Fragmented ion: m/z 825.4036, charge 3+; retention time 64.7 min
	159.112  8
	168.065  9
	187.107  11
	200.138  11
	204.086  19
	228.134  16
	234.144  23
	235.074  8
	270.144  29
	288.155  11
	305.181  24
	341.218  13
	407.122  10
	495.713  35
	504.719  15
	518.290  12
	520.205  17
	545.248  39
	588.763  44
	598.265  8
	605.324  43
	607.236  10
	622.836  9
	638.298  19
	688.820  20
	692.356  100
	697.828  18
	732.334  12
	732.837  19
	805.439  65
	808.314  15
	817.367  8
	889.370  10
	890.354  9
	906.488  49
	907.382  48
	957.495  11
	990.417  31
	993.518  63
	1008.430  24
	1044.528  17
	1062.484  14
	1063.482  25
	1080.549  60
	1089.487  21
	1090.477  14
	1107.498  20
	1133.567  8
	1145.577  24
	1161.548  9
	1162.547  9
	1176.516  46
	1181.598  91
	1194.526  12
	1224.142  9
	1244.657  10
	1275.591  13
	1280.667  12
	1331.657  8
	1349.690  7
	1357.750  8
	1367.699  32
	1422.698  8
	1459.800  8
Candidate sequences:
* M[+15.9949]SGDLSSNVTVSVTSSTISSNVASK - 0.99
Modified residues: oxidation on M1; Elemental formula: C99H172N28O43S; Share of listed intensity explained: 64%; Cleavages seen: 19 of 24; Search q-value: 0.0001
Peak labels:
mz,ion
159.112,VS-CO internal
187.107,VS internal
234.144,y2
235.074,b2
288.155,y3-NH3
305.181,y3
407.122,b4
518.290,y5
520.205,b5
605.324,y6
607.236,b6
692.356,y7
805.439,y8
808.314,b8
889.370,b9-H2O
890.354,b9-NH3
906.488,y9
907.382,b9
990.417,b10-H2O
993.518,y10
1008.430,b10
1080.549,y11
1089.487,b11-H2O
1090.477,b11-NH3
1107.498,b11
1176.516,b12-H2O
1181.598,y12
1194.526,b12
1275.591,b13-H2O
1280.667,y13
1349.690,y14-H2O
1367.699,y14

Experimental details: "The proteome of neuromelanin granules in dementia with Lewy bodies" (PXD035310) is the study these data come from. Sample from Homo sapiens. Exploratory study of the proteome of neuromelanin granules and the surrounding substantia nigra tissue, isolated by laser microdissection from post-mortem brains of dementia with Lewy bodies cases and healthy controls. Global label-free data-dependent proteomics was validated by targeted parallel reaction monitoring. Cleaved with trypsin. Spectra were acquired by HCD fragmentation; the instrument was Orbitrap Fusion Lumos.